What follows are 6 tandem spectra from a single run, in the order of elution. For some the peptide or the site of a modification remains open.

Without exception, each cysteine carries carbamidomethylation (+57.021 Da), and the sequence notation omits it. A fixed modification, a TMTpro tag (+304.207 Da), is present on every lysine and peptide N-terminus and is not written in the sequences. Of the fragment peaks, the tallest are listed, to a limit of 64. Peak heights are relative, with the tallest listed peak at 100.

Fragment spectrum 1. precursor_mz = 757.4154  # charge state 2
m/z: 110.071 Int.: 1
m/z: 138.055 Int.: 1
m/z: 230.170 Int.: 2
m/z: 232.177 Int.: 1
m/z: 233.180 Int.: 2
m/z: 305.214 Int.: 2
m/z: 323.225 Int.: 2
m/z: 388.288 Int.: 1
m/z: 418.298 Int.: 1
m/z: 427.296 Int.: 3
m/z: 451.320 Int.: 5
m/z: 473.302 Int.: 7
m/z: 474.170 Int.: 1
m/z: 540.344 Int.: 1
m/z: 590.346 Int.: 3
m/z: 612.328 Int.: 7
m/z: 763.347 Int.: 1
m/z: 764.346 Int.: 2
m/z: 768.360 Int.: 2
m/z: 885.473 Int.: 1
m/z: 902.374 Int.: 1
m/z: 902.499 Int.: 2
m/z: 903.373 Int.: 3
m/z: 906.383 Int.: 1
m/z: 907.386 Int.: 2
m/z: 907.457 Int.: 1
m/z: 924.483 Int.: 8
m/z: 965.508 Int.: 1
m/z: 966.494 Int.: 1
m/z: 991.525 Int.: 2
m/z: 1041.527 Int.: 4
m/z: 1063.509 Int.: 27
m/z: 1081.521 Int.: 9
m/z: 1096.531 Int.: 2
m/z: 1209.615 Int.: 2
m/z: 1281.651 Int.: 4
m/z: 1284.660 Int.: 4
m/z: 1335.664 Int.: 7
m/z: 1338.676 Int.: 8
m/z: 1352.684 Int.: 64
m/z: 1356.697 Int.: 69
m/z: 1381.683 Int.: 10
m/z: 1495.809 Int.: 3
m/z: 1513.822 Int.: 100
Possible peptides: unknown

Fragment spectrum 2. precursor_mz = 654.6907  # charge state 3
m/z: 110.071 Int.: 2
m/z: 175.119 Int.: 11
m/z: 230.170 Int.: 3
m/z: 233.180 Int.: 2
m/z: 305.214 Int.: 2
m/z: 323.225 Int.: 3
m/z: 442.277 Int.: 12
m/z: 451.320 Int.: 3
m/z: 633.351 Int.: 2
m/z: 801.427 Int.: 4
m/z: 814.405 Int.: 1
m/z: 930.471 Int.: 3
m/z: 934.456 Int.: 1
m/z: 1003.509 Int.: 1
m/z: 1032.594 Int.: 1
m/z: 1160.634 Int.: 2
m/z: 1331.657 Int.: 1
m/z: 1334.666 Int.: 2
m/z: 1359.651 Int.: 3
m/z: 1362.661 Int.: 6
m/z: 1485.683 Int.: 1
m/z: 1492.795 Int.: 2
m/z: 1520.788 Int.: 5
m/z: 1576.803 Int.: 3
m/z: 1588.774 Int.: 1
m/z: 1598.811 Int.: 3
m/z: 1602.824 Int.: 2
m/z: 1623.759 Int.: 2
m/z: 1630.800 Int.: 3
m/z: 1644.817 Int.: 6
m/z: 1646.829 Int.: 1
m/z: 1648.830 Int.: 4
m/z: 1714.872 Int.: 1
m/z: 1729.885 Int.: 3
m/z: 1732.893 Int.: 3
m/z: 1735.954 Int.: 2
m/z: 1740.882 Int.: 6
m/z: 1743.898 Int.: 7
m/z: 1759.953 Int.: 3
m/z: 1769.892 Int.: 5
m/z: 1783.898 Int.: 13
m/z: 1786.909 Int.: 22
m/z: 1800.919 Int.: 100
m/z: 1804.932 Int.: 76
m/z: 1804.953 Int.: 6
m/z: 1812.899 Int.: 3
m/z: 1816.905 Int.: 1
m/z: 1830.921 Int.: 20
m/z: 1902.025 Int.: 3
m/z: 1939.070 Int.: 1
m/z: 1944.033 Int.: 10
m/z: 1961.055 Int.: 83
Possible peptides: {"SGKEEVMEGPLR with a sodium ion in place of a proton (+21.982 Da); the site is not settled": "40%"}
Marked peaks: 175.119 = y1; 305.214 = cleaved tag; 442.277 = y4; 801.427 = y7; 930.471 = y8; 1032.594 = b4; 1492.795 = a8; 1520.788 = b8

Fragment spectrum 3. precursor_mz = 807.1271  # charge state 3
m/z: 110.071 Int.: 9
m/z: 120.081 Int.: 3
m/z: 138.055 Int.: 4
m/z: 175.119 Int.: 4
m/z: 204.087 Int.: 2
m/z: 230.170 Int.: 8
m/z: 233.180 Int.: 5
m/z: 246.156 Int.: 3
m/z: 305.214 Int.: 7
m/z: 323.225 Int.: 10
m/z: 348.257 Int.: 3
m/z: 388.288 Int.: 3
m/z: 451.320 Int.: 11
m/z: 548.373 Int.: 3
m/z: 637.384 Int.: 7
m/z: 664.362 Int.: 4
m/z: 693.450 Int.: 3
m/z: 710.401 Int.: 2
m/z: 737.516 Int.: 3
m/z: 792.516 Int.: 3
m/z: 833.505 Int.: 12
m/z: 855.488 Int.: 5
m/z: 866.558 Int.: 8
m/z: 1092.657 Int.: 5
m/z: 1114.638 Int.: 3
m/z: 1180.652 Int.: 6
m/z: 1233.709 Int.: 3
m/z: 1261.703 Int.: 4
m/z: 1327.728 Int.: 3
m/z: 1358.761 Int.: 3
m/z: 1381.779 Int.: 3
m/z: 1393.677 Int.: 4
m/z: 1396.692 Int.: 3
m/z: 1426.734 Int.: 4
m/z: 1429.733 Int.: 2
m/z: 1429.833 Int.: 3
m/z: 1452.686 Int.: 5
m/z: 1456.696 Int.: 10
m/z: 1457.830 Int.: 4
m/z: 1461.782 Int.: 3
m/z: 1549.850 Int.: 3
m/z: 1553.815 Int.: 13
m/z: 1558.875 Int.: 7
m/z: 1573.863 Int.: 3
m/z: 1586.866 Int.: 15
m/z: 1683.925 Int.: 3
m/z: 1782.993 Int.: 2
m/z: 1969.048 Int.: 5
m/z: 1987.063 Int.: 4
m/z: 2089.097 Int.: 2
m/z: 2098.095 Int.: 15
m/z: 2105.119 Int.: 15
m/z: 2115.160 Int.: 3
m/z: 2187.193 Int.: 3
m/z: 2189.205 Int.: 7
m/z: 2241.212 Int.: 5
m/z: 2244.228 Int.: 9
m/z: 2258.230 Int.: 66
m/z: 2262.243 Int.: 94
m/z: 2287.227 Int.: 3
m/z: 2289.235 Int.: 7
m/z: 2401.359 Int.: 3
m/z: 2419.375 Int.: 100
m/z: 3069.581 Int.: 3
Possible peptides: no reliable match

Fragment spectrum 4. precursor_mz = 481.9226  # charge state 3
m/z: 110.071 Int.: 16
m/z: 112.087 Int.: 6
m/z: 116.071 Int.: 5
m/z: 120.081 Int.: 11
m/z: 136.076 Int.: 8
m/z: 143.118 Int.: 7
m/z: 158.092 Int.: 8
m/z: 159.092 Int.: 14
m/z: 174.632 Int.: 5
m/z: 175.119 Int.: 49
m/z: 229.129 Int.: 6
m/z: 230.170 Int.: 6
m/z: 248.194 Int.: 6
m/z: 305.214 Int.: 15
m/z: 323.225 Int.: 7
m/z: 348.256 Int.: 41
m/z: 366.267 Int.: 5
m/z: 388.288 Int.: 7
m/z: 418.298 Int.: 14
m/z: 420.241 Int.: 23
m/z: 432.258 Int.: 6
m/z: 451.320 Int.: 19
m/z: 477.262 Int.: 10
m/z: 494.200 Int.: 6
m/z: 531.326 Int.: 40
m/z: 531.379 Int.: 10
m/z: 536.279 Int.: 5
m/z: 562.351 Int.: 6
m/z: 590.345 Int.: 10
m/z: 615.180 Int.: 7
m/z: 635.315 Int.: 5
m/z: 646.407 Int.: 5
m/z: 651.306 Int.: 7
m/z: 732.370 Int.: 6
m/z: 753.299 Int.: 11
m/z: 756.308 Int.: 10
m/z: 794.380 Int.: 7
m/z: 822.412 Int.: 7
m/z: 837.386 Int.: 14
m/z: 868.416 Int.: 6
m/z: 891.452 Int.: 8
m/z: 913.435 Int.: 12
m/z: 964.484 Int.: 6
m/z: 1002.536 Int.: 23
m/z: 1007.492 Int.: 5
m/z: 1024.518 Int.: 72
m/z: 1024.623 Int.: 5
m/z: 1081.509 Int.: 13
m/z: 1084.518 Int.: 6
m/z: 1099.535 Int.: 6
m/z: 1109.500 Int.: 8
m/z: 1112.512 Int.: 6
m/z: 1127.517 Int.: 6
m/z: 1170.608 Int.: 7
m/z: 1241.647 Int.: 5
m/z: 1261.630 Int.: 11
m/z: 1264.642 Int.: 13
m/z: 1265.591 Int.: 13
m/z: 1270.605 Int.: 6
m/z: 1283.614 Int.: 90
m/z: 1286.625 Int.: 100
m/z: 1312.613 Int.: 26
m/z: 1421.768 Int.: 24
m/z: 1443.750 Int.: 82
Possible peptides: {"DGIWDVSVAR plus a sodium ion in place of a proton (+21.982 Da), site not determined": "90%"}
Marked peaks: 112.087 = imm(R-NH3); 158.092 = y1-NH3; 159.092 = imm(W); 175.119 = y1; 229.129 = y2-NH3; 305.214 = cleaved tag; 420.241 = b1; 432.258 = y4; 477.262 = b2; 494.200 = GIWD[Cation:Na] internal; 531.326 = y5; 562.351 = a3; 590.345 = b3; 651.306 = y6-NH3; 837.386 = y7-NH3; 913.435 = b5; 1007.492 = y9-NH3; 1024.518 = y9; 1099.535 = b7; 1443.750 = parent

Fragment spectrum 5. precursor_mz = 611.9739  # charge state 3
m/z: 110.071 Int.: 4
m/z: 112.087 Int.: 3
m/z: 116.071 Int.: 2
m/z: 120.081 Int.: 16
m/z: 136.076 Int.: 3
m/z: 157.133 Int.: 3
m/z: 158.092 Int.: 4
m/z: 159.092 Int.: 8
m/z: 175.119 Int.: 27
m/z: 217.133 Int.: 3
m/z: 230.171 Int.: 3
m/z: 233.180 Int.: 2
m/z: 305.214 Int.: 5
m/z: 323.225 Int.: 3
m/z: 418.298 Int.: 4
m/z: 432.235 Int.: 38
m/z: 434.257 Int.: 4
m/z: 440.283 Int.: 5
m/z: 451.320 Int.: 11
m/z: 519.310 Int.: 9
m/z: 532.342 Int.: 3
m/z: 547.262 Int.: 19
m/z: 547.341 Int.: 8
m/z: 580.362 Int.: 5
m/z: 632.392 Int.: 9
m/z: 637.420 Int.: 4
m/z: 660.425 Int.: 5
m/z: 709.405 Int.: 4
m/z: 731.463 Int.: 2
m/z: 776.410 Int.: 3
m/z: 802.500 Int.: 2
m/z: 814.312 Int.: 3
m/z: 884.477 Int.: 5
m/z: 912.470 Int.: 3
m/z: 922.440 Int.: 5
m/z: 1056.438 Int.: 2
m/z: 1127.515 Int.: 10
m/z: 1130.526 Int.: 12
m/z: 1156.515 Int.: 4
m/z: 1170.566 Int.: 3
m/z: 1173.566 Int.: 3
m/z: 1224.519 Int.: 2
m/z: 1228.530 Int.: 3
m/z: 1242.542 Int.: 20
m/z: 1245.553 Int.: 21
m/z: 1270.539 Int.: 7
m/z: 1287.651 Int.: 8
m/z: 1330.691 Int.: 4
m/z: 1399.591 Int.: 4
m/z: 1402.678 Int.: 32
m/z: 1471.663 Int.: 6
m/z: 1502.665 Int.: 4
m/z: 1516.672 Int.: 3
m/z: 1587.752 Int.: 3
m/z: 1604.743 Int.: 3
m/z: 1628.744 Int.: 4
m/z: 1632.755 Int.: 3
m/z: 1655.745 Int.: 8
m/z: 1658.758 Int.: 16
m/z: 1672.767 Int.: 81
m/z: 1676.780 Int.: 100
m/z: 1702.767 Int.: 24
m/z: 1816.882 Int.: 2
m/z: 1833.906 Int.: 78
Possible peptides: {"LNTQEIFDDWAR + a sodium ion in place of a proton (+21.982 Da) (site open)": "90%"}
Marked peaks: 112.087 = imm(R-NH3); 120.081 = imm(F); 158.092 = y1-NH3; 159.092 = imm(W); 175.119 = y1; 305.214 = cleaved tag; 418.298 = b1; 432.235 = y3; 532.342 = b2; 547.262 = y4; 884.477 = a5; 912.470 = b5; 922.440 = y7; 1056.438 = y8-NH3; 1287.651 = b8; 1399.591 = y11-NH3; 1402.678 = b9; 1833.906 = parent

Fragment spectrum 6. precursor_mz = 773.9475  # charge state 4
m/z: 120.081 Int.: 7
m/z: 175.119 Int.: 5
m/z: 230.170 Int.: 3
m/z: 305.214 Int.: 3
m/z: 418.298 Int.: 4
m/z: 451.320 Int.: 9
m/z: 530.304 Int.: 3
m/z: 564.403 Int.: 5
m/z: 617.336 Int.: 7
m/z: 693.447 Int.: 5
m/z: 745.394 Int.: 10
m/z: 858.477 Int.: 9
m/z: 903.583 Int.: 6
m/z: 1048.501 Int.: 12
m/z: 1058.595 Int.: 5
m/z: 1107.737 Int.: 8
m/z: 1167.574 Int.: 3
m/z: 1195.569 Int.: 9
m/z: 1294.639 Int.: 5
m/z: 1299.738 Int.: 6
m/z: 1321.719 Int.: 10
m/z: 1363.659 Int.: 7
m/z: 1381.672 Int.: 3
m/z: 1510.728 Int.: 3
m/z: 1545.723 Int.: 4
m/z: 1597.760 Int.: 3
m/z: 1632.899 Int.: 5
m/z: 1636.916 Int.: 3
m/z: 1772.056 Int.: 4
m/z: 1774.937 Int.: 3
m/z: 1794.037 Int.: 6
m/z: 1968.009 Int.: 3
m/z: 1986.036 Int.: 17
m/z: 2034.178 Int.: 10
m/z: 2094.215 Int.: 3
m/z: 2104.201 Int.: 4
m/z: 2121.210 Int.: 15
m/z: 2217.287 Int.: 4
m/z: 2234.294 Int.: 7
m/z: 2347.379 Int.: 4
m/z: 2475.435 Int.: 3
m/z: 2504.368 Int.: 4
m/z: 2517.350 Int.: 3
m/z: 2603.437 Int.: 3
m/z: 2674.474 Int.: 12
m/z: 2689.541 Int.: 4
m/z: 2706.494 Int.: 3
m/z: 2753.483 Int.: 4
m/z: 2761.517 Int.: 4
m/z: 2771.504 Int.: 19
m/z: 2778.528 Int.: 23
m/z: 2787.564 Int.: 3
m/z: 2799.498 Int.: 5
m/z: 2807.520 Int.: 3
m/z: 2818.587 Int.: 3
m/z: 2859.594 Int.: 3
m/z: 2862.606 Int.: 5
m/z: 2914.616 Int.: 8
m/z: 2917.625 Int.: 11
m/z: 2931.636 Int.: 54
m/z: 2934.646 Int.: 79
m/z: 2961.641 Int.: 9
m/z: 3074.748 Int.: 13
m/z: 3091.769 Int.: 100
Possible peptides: {"IAVSKPNGPLADLQSLLQSGAQVR, carrying a sodium ion in place of a proton (+21.982 Da) at an undetermined site": "40%"}
Marked peaks: 175.119 = y1; 305.214 = cleaved tag; 418.298 = b1; 530.304 = y5; 617.336 = y6; 745.394 = y7; 858.477 = y8; 1058.595 = y10; 1107.737 = b5; 1299.738 = y12; 1774.937 = y17; 1794.037 = b12; 1968.009 = y19-H2O; 1986.036 = y19; 2104.201 = b15-H2O; 2217.287 = b16-H2O

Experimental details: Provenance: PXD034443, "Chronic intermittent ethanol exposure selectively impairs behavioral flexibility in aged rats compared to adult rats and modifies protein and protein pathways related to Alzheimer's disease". Taxonomy: Rattus norvegicus. Conditions of this sample: material: hippocampus; time: aged (70 weeks old at start); tmt mix: ethanol gavage and water gavage rats; fraction: 23. The proteins underwent trypsin digestion. Run on Q Exactive HF.